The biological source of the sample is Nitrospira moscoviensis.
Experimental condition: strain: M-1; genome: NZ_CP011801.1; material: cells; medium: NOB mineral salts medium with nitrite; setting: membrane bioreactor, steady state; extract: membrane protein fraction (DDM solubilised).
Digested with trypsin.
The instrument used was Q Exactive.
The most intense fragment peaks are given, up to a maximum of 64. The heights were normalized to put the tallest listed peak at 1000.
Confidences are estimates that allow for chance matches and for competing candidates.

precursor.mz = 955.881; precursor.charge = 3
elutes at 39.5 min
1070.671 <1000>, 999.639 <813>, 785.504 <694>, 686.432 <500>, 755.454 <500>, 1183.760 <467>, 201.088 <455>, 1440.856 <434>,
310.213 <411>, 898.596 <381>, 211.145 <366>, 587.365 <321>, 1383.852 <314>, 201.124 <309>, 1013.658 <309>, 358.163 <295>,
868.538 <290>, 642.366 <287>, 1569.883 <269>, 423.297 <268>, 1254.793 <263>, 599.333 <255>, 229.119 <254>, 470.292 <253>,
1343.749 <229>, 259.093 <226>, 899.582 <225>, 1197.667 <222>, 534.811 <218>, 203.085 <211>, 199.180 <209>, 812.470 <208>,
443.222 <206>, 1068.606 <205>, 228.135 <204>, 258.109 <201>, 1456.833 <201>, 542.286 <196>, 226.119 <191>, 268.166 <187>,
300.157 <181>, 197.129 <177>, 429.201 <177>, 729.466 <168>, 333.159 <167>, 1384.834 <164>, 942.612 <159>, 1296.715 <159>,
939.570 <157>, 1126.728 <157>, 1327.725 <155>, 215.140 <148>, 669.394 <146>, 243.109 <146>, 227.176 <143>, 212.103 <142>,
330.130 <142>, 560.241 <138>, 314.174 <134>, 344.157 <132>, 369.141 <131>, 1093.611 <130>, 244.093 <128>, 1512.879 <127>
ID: M(+15.99)GKPLVIIAEEVEGEALATLVVNK(+57.02)LR
Confidence: leaning
Neutral mass: 2864.621 Da
Labelled peaks: {"y4+": 587.365, "y5+ +V": 686.432, "y6+ +V": 785.504, "y7+ +L": 898.596, "y8+ +T": 999.639, "y9+ +A": 1070.671, "y10+ +L": 1183.760, "y11+ +A": 1254.793, "y12+ +E": 1383.852, "y13+ +G": 1440.856, "y14+ +E": 1569.883, "b3+ +M(+15.99)GK": 333.159, "b6+ +PLV": 642.366, "b7+ +I": 755.454, "b8+ +I": 868.538, "b9+ +A": 939.570, "b9++": 470.292, "b10+ +E": 1068.606, "b10++": 534.811, "b11+ +E": 1197.667, "b11++": 599.333, "b12+ +V": 1296.715, "y5-NH3+": 669.394, "int(TL-H2O)": 197.129, "int(II-CO)": 199.180, "int(AE)": 201.088, "int(EV-CO)": 201.124, "int(PL)": 211.145, "int(TL)": 215.140, "int(II)": 227.176, "int(EV)": 229.119, "int(GEA)": 258.109, "int(EE)": 259.093, "int(PLV)": 310.213, "int(IAE)": 314.174, "int(AEE)": 330.130, "int(EEV)": 358.163, "int(PLVI)": 423.297, "int(AEEV)": 429.201}